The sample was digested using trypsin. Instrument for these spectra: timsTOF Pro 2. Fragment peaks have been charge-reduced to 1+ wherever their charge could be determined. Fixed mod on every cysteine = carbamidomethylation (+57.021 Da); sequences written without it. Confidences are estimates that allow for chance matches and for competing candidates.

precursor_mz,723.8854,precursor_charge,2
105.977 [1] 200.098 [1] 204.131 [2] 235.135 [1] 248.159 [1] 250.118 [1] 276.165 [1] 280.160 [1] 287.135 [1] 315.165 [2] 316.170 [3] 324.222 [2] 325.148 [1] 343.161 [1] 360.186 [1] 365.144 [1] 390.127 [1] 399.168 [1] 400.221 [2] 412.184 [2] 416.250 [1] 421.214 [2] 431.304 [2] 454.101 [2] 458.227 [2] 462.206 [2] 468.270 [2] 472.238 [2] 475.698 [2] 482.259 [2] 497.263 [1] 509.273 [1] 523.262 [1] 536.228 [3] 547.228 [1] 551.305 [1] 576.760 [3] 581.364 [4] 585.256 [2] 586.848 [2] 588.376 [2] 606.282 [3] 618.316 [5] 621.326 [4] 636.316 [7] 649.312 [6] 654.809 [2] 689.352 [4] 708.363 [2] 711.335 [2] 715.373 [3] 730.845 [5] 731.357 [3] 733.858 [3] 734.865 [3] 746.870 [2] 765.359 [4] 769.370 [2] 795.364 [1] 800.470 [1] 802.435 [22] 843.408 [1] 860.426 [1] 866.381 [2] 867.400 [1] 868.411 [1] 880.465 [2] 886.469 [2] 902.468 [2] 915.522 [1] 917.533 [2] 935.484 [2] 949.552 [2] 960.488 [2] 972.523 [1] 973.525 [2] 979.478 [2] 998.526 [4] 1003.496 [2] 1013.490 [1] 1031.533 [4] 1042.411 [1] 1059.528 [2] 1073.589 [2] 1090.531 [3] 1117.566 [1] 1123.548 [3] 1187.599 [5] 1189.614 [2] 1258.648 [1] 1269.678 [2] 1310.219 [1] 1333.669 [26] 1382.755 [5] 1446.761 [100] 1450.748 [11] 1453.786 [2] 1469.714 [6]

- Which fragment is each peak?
  y2	276.165
b3	324.222
y4-H2O	462.206
b6	581.364
y6	636.316
prec-NH3^2	715.373
y7	765.359
b10-H2O	949.552
y9	979.478
y11	1123.548
y13-CH4SO	1269.678
y13	1333.669
prec	1446.761

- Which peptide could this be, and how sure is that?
  LPLSGLTEGVGM[Oxidation]TR (very high, 99%)